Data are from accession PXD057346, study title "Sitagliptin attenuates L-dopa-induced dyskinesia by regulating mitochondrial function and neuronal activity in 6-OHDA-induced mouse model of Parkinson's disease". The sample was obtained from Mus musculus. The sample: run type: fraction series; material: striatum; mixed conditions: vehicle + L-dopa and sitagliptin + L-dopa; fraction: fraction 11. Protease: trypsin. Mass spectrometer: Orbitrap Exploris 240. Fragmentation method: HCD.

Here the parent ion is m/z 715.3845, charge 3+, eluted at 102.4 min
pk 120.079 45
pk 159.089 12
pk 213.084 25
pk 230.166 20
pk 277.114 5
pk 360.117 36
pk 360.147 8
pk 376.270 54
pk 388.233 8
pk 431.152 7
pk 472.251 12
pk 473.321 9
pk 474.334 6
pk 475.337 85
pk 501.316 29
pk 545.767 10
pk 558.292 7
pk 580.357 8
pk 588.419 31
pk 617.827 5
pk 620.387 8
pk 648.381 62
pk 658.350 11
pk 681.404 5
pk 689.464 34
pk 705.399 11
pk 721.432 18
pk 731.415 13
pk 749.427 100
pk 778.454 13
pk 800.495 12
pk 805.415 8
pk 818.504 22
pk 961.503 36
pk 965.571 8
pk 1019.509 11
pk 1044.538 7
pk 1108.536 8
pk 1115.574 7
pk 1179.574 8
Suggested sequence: [TMT6plex]-TGLFTPDM[Oxidation]AFETIVK[TMT6plex] (0.99)
Modified residues: a TMT 6/10/11-plex tag on the N-terminus, oxidation on M8 and a TMT 6/10/11-plex tag on K15 | Formula: C93[13C]8H160N18[15N]2O28S | Precursor error: -15.1 ppm | Backbone bonds with an ion: 12 of 14 | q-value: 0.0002 | Source protein: Dynamin-1 (Dnm1, P39053) | Position in protein: 400-414 | Neutral mass: 2143.132 Da | Order not fixed by the main ion series: T1-G2, P6-D7
Peak labels: b5 749.427 | y2 475.337 | b4 648.381 | y1 376.270 | Imm-F 120.079 | int(PDM[Oxidation]) 360.117 | b7 961.503 | y4 689.464 | y3 588.419 | b3 501.316 | int(PD) 213.084 | y5 818.504 | tag ion 230.166 | a5 721.432 | b5-H2O 731.415 | y5-H2O 800.495 | a3 473.321 | a4 620.387 | y6 965.571 | b2 388.233 | b9 1179.574 | b8 1108.536 | b9-CH4SO 1115.574 | b8-CH4SO 1044.538 | int(PDM[Oxidation]A) 431.152 | int(FE) 277.114